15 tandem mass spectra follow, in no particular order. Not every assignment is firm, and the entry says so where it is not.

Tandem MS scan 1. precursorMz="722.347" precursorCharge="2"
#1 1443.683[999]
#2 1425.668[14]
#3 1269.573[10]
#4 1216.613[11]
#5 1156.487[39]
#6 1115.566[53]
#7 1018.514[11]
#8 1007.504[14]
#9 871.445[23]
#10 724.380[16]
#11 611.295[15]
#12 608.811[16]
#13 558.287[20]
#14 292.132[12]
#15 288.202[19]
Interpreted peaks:
precursor: 1443.683
b9: 1156.487
y2: 288.202
b10: 1269.573
Match: GYEEWLLNEIR and a sodium ion in place of a proton (+21.982 Da), position not fixed by the fragments
Match confidence: 30%
Could also be: anything else - 70%

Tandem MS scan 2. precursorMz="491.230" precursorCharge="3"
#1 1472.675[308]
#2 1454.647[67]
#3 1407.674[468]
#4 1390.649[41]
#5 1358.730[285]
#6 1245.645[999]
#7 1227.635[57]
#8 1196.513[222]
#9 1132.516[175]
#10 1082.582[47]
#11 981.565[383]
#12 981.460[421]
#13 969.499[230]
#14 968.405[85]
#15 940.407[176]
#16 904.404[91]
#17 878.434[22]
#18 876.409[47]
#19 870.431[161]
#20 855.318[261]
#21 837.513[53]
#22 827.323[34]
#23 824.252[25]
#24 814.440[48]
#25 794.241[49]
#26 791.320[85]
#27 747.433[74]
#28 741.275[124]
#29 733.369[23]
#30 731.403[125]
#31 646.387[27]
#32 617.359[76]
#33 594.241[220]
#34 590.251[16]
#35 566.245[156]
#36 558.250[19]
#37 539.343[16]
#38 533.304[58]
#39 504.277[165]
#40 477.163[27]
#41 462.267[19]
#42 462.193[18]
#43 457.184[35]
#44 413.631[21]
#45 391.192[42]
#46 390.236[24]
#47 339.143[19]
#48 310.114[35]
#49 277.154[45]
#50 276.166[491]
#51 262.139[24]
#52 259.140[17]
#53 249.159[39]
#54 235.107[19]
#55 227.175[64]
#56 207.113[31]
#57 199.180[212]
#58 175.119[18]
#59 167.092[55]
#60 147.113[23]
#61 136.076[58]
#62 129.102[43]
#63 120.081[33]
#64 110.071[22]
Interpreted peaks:
y2: 276.166
b6: 855.318
b9: 1196.513
b4: 594.241
a7: 940.407
b9-CH4SO: 1132.516
y4: 504.277
a4: 566.245
y6: 731.403
b5: 741.275
b7-CH4SO: 904.404
b6-CH4SO: 791.320
b7: 968.405
y5: 617.359
a1: 167.092
y7-CH4SO: 814.440
y3: 391.192
b3: 457.184
b2: 310.114
a6: 827.323
imm. F: 120.081
y7: 878.434
imm. H: 110.071
y1: 175.119
y2-NH3: 259.140
b9-NH3²⁺: 590.251
Match: (cam)-HDFHM(ox)NILDTR
Match confidence: 40%
Could also be: H(cam)DFHM(ox)NILDTR - 30%; HD(cam)FHM(ox)NILDTR - 10%; anything else - 20%
Same sequence; the site is what is uncertain.

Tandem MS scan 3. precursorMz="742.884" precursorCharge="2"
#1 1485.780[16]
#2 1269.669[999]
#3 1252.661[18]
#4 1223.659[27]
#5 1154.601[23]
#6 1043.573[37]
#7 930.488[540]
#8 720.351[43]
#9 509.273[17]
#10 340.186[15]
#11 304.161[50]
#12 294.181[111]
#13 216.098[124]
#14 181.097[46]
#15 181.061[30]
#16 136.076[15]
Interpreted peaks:
y11: 1269.669
y8: 930.488
b2: 216.098
y2: 304.161
y6: 720.351
y9: 1043.573
y10-H2O: 1154.601
internal-PT(fo)L: 340.186
Match: SQPT(fo)LPISTIDER
Match confidence: 40%
Could also be: anything else - 60%

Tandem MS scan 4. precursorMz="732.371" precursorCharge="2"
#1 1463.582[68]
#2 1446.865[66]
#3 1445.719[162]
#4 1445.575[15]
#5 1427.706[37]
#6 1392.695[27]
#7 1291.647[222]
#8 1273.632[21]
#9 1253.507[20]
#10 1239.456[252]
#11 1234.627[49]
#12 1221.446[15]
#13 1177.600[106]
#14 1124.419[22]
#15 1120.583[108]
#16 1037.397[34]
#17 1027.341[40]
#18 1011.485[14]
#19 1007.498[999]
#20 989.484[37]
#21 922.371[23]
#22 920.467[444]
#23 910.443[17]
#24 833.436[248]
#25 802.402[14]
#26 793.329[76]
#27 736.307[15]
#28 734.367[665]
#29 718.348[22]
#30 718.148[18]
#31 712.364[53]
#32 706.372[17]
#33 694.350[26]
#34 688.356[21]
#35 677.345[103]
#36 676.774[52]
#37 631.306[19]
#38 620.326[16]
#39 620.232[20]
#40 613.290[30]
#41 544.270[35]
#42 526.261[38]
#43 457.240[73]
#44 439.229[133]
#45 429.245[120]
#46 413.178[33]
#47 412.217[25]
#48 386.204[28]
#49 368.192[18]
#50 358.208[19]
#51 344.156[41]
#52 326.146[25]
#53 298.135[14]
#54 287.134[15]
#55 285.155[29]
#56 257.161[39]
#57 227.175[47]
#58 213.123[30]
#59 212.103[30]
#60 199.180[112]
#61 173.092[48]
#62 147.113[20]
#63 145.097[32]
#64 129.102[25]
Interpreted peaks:
y11: 1007.498
y8: 734.367
y10: 920.467
y9: 833.436
y15: 1291.647
b6-H2O: 439.229
a6: 429.245
y12: 1120.583
y13: 1177.600
y7: 677.345
b6: 457.240
b9-H2O: 712.364
y14: 1234.627
b2: 173.092
b5: 344.156
b7-H2O: 526.261
y11-H2O: 989.484
b7: 544.270
a2: 145.097
b8-H2O: 613.290
b3-H2O: 212.103
internal-GGGL: 285.155
y16: 1392.695
y1-H2O: 129.102
b5-H2O: 326.146
y15-H2O: 1273.632
y1: 147.113
b8: 631.306
y6: 620.326
b4: 287.134
Match: ATGGGLSSVGGGSS(fo)TIK
Match confidence: 30%
Could also be: ATGGGLSSVGGGS(fo)STIK - 30%; ATGGGLSSVGGGSST(fo)IK - 25%
Same sequence; the site is what is uncertain.
Protein: Keratin, type II cytoskeletal 6B (KRT6B, P04259)

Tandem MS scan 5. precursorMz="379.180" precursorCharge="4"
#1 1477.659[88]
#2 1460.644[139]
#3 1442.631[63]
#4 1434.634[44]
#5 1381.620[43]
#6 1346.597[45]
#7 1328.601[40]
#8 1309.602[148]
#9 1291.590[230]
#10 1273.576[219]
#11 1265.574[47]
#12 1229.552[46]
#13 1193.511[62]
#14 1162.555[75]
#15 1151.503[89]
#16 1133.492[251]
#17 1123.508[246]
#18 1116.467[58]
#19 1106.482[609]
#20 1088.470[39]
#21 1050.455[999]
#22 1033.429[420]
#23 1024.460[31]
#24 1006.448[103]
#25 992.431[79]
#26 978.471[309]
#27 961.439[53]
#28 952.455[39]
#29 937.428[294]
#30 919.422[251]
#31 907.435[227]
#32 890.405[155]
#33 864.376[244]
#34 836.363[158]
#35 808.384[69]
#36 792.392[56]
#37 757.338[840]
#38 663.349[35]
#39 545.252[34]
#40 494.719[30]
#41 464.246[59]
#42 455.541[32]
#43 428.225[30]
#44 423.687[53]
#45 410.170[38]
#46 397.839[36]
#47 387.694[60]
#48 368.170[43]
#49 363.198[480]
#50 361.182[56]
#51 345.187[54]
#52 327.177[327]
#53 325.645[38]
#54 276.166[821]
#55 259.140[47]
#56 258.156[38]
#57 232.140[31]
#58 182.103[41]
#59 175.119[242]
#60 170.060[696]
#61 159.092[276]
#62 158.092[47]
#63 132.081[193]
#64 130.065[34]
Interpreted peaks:
b8: 1050.455
y2: 276.166
y3: 363.198
b8-NH3: 1033.429
imm. W: 159.092
b9-H2O: 1133.492
a9: 1123.508
y1: 175.119
b6: 836.363
y11-H2O: 1309.602
b9: 1151.503
y4: 464.246
y3-H2O: 345.187
y2-NH3: 259.140
y1-NH3: 158.092
y3²⁺: 182.103
y2-H2O: 258.156
Match: WELLQQVDTSTR, carrying a calcium ion in place of two protons (+37.947 Da) at an undetermined site
Match confidence: 40%
Could also be: anything else - 60%

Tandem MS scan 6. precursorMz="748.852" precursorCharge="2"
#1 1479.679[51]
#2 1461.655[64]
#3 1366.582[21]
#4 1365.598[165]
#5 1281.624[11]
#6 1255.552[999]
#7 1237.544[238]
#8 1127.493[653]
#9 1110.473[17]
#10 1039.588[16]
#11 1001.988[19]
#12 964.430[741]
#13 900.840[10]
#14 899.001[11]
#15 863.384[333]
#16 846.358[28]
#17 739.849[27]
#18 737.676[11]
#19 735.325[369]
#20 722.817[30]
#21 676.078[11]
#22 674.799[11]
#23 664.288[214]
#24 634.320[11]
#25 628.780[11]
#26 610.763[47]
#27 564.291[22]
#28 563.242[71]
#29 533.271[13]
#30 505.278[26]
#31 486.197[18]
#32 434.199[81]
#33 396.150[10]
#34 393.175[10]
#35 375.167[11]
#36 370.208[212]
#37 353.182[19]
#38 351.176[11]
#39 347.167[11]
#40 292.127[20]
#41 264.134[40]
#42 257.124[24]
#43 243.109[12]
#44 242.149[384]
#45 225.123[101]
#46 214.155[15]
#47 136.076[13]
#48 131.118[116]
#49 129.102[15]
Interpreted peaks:
y11: 1255.552
y9: 964.430
y10: 1127.493
b2: 242.149
y7: 735.325
y8: 863.384
y11-H2O: 1237.544
y6: 664.288
b3: 370.208
y12-H2O: 1365.598
b2-NH3: 225.123
y4: 434.199
y5: 563.242
internal-QY-CO: 264.134
y8-NH3: 846.358
precursor-H2O²⁺: 739.849
a4: 505.278
internal-QQ: 257.124
y12-NH3: 1366.582
internal-QY: 292.127
b3-NH3: 353.182
y10-NH3: 1110.473
a2: 214.155
b4: 533.271
imm. Y: 136.076
internal-QYT-H2O: 375.167
y3: 347.167
b5: 634.320
internal-QYT: 393.175
Match: LQQYTQATESS(fo)GR
Match confidence: 70%
Could also be: anything else - 30%

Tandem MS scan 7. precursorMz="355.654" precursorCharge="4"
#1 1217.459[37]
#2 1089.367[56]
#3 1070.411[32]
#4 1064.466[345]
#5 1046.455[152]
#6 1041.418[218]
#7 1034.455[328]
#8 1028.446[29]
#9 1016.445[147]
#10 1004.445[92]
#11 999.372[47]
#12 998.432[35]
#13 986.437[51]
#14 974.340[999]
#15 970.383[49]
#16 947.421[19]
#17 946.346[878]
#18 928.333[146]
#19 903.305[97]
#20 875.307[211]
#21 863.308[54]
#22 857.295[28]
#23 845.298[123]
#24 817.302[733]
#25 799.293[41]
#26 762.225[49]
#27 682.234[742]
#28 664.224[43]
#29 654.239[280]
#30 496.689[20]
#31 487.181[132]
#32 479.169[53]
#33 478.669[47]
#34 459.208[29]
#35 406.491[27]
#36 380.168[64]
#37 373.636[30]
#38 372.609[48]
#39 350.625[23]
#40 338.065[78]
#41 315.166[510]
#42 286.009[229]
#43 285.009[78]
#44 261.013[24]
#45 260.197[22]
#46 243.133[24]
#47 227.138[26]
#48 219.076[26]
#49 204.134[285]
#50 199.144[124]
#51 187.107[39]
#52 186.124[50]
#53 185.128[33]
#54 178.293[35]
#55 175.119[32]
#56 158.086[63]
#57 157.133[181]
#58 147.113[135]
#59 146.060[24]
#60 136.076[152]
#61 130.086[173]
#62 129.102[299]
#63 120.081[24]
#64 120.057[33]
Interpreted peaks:
b8: 974.340
a8: 946.346
b6: 682.234
a7: 817.302
y3-H2O: 315.166
y1-H2O: 129.102
y2: 204.134
a6: 654.239
a2: 157.133
y1-NH3: 130.086
imm. Y: 136.076
y1: 147.113
b7: 845.298
y3-H2O²⁺: 158.086
y2-H2O: 186.124
b6-H2O: 664.224
y2-NH3: 187.107
y10-H2O: 1217.459
b2: 185.128
Match: ALEESNYELEGK, carrying a calcium ion in place of two protons (+37.947 Da) at an undetermined site
Match confidence: 90%

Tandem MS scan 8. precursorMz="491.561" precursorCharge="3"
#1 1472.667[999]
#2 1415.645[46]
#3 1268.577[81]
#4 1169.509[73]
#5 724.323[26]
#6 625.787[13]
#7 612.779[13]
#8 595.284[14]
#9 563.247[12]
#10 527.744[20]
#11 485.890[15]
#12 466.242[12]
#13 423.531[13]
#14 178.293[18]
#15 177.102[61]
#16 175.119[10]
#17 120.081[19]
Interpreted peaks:
precursor: 1472.667
y11: 1268.577
y10: 1169.509
a2: 177.102
y12: 1415.645
y9²⁺: 527.744
imm. F: 120.081
precursor-NH3³⁺: 485.890
y11-H2O²⁺: 625.787
y11³⁺: 423.531
y1: 175.119
Match: GFVDDIIQPSSTR with a calcium ion in place of two protons (+37.947 Da); the site is not settled
Match confidence: 40%
Could also be: anything else - 60%

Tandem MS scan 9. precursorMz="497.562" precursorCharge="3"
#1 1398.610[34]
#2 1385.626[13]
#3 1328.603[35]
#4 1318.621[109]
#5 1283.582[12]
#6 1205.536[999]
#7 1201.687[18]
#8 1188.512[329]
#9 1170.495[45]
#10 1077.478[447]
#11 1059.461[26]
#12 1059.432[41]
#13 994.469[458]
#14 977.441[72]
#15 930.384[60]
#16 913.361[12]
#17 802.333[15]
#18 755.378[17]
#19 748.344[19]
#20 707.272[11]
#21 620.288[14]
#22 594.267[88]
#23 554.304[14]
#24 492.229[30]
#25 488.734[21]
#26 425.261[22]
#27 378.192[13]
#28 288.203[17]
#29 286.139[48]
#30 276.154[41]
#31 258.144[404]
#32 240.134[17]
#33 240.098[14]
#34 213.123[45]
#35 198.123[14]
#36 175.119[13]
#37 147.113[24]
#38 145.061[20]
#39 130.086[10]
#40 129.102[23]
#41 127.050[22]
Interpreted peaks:
y10: 1205.536
y9: 1077.478
a2: 258.144
y10-NH3: 1188.512
y11: 1318.621
y10-H2O²⁺: 594.267
b2: 286.139
y2: 276.154
y4: 492.229
y9-H2O: 1059.461
y1: 147.113
y1-H2O: 129.102
a1: 145.061
y5: 620.288
y1-NH3: 130.086
Match: (cam)-DLQGRDEQSEEK
Match confidence: 65%
Could also be: D(cam)LQGRDEQSEEK - 20%; anything else - 15%
Same sequence; the site is what is uncertain.
Protein: Myosin-9 (Myh9, Q8VDD5)

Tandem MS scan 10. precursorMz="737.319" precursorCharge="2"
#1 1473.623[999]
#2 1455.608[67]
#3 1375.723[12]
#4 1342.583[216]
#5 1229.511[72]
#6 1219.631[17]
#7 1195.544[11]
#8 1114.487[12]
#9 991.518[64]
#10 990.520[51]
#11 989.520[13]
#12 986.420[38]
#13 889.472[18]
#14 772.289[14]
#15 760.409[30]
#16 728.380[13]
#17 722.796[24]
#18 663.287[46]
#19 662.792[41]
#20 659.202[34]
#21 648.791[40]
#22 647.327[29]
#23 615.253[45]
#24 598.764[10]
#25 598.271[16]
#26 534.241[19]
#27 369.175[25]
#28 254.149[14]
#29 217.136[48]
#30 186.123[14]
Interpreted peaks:
y11: 1342.583
y10: 1229.511
a2: 217.136
y8: 986.420
y5: 659.202
y6: 772.289
y9: 1114.487
b10: 1195.544
Match: MLDQTLLDLNEM and a calcium ion in place of two protons (+37.947 Da), position not fixed by the fragments
Match confidence: 90%

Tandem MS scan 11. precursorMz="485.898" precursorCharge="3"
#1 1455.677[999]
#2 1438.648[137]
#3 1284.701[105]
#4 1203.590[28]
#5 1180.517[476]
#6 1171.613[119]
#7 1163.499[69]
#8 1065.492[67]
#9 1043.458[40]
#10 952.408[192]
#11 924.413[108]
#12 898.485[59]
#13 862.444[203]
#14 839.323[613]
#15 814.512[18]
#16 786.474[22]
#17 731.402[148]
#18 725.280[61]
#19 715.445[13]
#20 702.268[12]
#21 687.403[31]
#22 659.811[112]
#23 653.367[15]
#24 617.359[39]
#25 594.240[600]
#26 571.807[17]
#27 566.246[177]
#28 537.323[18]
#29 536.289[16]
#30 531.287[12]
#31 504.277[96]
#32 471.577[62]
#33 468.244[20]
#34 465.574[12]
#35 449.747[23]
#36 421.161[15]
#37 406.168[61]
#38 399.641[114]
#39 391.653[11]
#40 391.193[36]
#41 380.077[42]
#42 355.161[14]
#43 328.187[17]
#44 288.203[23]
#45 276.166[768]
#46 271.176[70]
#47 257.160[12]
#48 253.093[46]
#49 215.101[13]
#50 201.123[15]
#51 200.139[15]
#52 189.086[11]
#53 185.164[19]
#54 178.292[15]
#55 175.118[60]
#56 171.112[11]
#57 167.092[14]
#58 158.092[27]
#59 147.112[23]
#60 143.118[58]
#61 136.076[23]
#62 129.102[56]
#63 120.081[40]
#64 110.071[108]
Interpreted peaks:
precursor: 1455.677
y2: 276.166
b6: 839.323
b4: 594.240
b9: 1180.517
y7: 862.444
b7: 952.408
a4: 566.246
y6: 731.402
y10²⁺: 659.811
imm. H: 110.071
a7: 924.413
y4: 504.277
b9-NH3: 1163.499
b8: 1065.492
b5: 725.280
y1: 175.118
b2: 253.093
imm. F: 120.081
y5: 617.359
y3: 391.193
y9: 1203.590
y1-NH3: 158.092
Match: HDFH(cam)MNILDTR
Match confidence: 75%
Could also be: anything else - 25%

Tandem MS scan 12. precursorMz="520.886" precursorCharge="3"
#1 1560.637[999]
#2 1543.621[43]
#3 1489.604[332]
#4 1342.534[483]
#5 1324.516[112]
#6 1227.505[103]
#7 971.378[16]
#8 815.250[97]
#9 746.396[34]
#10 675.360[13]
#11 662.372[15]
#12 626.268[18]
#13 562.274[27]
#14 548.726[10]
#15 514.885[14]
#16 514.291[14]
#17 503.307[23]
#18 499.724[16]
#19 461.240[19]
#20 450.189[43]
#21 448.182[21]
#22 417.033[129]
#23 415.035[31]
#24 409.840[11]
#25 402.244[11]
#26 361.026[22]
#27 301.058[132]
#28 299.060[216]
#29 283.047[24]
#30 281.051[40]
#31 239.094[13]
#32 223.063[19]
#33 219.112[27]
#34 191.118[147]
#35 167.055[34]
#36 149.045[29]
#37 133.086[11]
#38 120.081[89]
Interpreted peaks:
precursor: 1560.637
y11: 1342.534
y12: 1489.604
a2: 191.118
y11-H2O: 1324.516
y10: 1227.505
b7: 815.250
imm. F: 120.081
y7²⁺: 450.189
y6: 746.396
y4: 562.274
b2: 219.112
b4: 448.182
y8²⁺: 499.724
precursor-H2O³⁺: 514.885
y5: 675.360
y10³⁺: 409.840
y3: 402.244
y9-NH3²⁺: 548.726
Match: AFDNDVDALC(cam)NLR + a calcium ion in place of two protons (+37.947 Da) (site open)
Match confidence: 90%
Protein: Propionyl-CoA carboxylase beta chain, mitochondrial (Pccb, Q99MN9)

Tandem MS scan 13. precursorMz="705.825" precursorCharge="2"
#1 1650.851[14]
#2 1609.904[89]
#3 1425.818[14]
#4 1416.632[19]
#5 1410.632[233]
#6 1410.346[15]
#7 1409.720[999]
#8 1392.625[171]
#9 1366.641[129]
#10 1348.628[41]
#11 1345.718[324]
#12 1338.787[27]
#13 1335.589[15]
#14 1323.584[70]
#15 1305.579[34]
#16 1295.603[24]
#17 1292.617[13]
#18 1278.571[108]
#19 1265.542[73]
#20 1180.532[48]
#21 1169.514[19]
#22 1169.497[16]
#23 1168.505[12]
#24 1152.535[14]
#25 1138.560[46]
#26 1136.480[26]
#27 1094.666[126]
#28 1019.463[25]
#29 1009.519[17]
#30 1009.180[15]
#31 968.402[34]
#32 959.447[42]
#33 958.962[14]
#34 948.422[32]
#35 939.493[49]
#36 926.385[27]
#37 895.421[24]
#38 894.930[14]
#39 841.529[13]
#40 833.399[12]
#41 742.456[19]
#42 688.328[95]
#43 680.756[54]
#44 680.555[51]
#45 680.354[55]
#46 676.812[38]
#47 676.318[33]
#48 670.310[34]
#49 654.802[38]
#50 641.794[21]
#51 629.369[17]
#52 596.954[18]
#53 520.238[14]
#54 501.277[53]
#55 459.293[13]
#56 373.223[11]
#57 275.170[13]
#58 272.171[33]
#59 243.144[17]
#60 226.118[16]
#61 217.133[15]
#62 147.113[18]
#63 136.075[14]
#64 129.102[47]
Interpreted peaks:
y1-H2O: 129.102
y8: 926.385
b10: 1136.480
y1: 147.113
b2: 243.144
b2-NH3: 226.118
y2: 275.170
y4: 459.293
y10: 1168.505
Match: NKLEGLEDALQK, carrying an iron(III) ion in place of three protons (+52.911 Da) at an undetermined site
Match confidence: 40%
Could also be: anything else - 60%

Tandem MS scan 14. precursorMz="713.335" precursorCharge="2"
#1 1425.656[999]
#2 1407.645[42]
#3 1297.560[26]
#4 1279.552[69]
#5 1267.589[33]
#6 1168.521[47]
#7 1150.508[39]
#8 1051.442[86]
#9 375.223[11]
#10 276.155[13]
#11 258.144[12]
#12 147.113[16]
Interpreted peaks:
precursor: 1425.656
b10: 1051.442
b12: 1279.552
y10: 1168.521
b11: 1150.508
y11: 1267.589
y1: 147.113
y2: 276.155
b3: 258.144
y3: 375.223
Match: SAVGHEYVADVEK, carrying a sodium ion in place of a proton (+21.982 Da) at an undetermined site
Match confidence: 40%
Could also be: anything else - 60%

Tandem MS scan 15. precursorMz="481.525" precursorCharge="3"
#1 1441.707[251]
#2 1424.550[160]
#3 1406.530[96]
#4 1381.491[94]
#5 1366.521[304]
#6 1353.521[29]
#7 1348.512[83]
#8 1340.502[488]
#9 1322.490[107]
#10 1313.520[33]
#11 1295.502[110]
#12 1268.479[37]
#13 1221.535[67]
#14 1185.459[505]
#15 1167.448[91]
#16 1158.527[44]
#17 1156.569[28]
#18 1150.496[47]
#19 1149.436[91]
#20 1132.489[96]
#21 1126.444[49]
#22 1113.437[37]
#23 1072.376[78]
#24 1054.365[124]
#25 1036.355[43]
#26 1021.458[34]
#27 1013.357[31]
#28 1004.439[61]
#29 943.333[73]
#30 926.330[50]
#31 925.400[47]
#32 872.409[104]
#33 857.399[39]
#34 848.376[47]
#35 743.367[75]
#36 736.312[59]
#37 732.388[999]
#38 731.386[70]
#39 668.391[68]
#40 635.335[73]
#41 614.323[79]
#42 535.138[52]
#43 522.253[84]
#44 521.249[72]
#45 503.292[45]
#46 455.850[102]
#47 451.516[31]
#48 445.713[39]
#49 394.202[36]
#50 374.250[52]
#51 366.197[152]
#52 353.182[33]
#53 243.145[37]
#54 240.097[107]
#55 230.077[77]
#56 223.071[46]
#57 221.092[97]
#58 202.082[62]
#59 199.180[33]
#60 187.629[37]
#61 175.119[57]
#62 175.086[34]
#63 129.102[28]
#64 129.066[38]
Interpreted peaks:
y9: 1185.459
y8-H2O: 1054.365
y10-H2O: 1295.502
b2-H2O: 240.097
y9-H2O: 1167.448
y5-H2O: 614.323
y8: 1072.376
y6-H2O: 743.367
y7: 943.333
y1: 175.119
y3: 374.250
y4: 503.292
y4-H2O²⁺: 243.145
y3²⁺: 187.629
y10: 1313.520
b3-H2O: 353.182
Match: EQLEEEEEAKR with an iron(III) ion in place of three protons (+52.911 Da) (unlocalised)
Match confidence: 90%
Protein: Myosin-9 (Myh9, Q8VDD5)

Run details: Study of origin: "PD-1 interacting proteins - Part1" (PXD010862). Sampled organism(s): Mus musculus. The study identifies proteins interacting with the coinhibitory receptor PD-1 in primary mouse CD4+ effector T cells by affinity purification of endogenously Twin-Strep-tagged PD-1 followed by mass spectrometry. Cells from PD-1-OST knock-in mice and from wild-type control mice were left unstimulated or treated with pervanadate for 2, 5 or 15 min, in three independent biological replicates. Cleavage enzyme: trypsin. Spectrometer: Orbitrap Fusion Lumos. Fragments with a clear isotope pattern were recalculated as singly charged ions.